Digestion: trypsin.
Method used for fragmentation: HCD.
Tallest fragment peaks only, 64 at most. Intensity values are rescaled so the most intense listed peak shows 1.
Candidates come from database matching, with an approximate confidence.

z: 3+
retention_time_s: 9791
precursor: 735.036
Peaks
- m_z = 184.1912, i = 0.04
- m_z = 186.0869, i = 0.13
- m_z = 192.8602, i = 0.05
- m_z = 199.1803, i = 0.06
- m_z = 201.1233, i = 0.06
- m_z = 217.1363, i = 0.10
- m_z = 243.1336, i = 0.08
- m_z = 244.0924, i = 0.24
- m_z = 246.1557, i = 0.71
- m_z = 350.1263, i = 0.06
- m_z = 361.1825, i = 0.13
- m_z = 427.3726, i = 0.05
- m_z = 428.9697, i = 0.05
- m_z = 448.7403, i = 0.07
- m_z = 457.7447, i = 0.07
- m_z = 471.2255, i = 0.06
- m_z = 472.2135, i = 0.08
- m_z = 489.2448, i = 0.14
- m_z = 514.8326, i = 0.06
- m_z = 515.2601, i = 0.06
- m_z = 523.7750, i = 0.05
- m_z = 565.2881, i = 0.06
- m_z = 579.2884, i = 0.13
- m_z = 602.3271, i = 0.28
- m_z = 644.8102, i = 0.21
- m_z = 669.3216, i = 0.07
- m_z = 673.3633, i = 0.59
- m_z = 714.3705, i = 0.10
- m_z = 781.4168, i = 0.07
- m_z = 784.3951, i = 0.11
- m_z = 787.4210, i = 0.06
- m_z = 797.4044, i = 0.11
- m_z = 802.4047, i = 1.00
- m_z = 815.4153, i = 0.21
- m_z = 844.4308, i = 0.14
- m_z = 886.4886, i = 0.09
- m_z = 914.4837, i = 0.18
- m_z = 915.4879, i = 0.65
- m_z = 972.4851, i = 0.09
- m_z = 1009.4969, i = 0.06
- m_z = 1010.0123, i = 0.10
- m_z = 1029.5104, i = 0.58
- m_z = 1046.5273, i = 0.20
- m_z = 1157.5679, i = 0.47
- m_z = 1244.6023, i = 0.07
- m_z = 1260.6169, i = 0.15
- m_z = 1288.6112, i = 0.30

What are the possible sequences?
1. NAFRPQTVDQMIEALQDAR, almost certain

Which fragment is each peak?
186.0869 [b2], 201.1233 [TV internal], 243.1336 [IE internal], 244.0924 [DQ internal], 246.1557 [y2], 361.1825 [y3], 448.7403 [b8-H2O²⁺], 457.7447 [b8²⁺], 471.2255 [y4-H2O], 472.2135 [y4-NH3], 489.2448 [y4], 515.2601 [b9²⁺], 579.2884 [b10²⁺], 602.3271 [y5], 644.8102 [b11²⁺], 669.3216 [PQTVDQ internal], 673.3633 [y6], 714.3705 [b6], 784.3951 [y7-H2O], 787.4210 [a7], 797.4044 [b7-H2O], 802.4047 [y7], 815.4153 [b7], 886.4886 [a8], 914.4837 [b8], 915.4879 [y8], 1029.5104 [b9], 1046.5273 [y9], 1157.5679 [b10], 1260.6169 [a11], 1288.6112 [b11]

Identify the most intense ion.
The peak at m/z 802.4047 belongs to y7, i.e. the last 7 residues (EALQDAR), charge 1+.

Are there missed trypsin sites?
The peptide contains none.

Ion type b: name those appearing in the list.
b2, b6, b7, b8, b9, b10 and b11.

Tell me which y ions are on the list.
y2, y3, y4, y5, y6, y7, y8 and y9.